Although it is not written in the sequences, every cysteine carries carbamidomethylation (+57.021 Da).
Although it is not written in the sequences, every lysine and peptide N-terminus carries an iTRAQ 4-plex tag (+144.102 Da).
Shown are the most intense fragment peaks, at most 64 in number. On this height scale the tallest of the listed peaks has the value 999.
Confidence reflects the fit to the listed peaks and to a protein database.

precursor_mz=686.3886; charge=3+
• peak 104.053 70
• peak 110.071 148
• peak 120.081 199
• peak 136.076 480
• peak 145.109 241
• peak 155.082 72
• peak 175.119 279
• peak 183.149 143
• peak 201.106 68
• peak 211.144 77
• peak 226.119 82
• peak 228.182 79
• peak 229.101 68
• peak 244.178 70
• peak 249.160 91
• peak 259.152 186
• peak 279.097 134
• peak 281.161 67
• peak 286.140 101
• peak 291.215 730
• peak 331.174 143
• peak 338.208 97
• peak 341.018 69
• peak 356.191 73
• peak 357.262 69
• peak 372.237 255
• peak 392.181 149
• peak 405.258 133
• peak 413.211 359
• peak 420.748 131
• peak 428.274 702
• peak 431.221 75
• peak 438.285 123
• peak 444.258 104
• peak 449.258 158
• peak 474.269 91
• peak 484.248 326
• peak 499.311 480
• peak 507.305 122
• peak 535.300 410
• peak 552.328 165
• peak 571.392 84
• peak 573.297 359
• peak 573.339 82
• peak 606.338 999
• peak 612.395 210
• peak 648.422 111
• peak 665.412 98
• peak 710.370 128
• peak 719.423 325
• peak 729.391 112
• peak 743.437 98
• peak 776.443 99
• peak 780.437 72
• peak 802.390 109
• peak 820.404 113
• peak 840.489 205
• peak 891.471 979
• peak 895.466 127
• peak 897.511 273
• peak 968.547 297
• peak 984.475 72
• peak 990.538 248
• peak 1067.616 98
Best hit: NIYAIGDVVAGPMLAHK - 99%
Mods: only the fixed ones
Formula: C88[13C]6H153N23[15N]2O24S
Calculated monoisotopic mass: 2056.1383 Da
Error: +2.8 ppm
Share of listed intensity explained: 65%
Bond coverage: 16 of 16
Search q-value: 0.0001
Measured neutral mass: 2056.144 Da
Peptide ends: one end was not made by the enzyme
Stretches of unproven order: none
Identified fragments: imm(M) at 104.053, imm(H) at 110.071, imm(Y) at 136.076, whole tag at 145.109, GP internal at 155.082, PM-CO internal at 201.106, AGP internal at 226.119, PM internal at 229.101, b1+ at 259.152, IGD internal at 286.140, y1+ at 291.215, b2+ at 372.237, y6++ at 420.748, y2+ at 428.274, y7++ at 449.258, y3+ at 499.311, a3+ at 507.305, b3+ at 535.300, b4+ at 606.338, y4+ at 612.395, b5+ at 719.423, y5+ at 743.437, b6+ at 776.443, y6+ at 840.489, b7+ at 891.471, y7+ at 897.511, y8+ at 968.547, b8+ at 990.538, y9+ at 1067.616

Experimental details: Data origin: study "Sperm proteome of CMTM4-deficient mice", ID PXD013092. The material is from Mus musculus. The sample: material: sperm; itraq mix: Cmtm4 knockout and wild type. The protease used was trypsin. Spectrometer: Q Exactive.